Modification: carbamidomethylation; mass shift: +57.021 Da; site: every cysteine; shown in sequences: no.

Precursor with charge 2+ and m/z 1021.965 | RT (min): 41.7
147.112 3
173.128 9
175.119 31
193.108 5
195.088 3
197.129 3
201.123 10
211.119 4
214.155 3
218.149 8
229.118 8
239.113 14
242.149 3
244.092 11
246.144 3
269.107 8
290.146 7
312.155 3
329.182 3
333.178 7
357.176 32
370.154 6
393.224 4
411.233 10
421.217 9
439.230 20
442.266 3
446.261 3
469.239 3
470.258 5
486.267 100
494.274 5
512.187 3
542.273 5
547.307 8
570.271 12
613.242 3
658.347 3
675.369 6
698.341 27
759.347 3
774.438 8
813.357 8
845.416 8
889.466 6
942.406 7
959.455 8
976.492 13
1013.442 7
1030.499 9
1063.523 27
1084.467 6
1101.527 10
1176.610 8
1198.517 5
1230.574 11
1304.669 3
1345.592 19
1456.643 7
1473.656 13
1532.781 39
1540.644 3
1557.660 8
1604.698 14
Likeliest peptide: TVTHMQDEAANFPDPVDR (confidence 99%)
Modified residues: none | Intensity explained: 62% | Cleavages seen: 12 of 17 | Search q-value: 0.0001 | Stretches of unproven order: T1-V2, T3-H4, Q6-D7, P13-D14, P15-V16
Ion assignments: a2 at 173.128 | y1 at 175.119 | int(PV) at 197.129 | b2 at 201.123 | int(TH-CO) at 211.119 | int(TH) at 239.113 | int(QD) at 244.092 | int(HM) at 269.107 | y2 at 290.146 | int(DPV) at 312.155 | int(THM) at 370.154 | a4 at 411.233 | b4-H2O at 421.217 | b4 at 439.230 | y4-NH3 at 469.239 | y4 at 486.267 | y10-H2O²⁺ at 542.273 | b5 at 570.271 | b7 at 813.357 | y7 at 845.416 | b8 at 942.406 | y8 at 959.455 | b9 at 1013.442 | y9 at 1030.499 | b10 at 1084.467 | y10 at 1101.527 | b11 at 1198.517 | y11 at 1230.574 | b12 at 1345.592 | y13-NH3 at 1456.643 | y13 at 1473.656 | b14-NH3 at 1540.644 | b14 at 1557.660 | y14 at 1604.698

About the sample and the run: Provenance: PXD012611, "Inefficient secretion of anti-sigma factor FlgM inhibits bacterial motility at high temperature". Material from Escherichia coli was analysed. SLS lysis with heat and sonication, reduction, alkylation, trypsin digestion, C18 cleanup; pooled peptides split into 6 high-pH fractions for library; nanoLC C18 on Q Exactive Plus, DDA top10 for library, DIA 19 windows for samples. Conditions of this sample: run type: fraction series; material: cells; pool: peptides of all growth temperatures (37°C and 42°C); extract: high pH reversed-phase peptide fraction. The digesting enzyme was trypsin.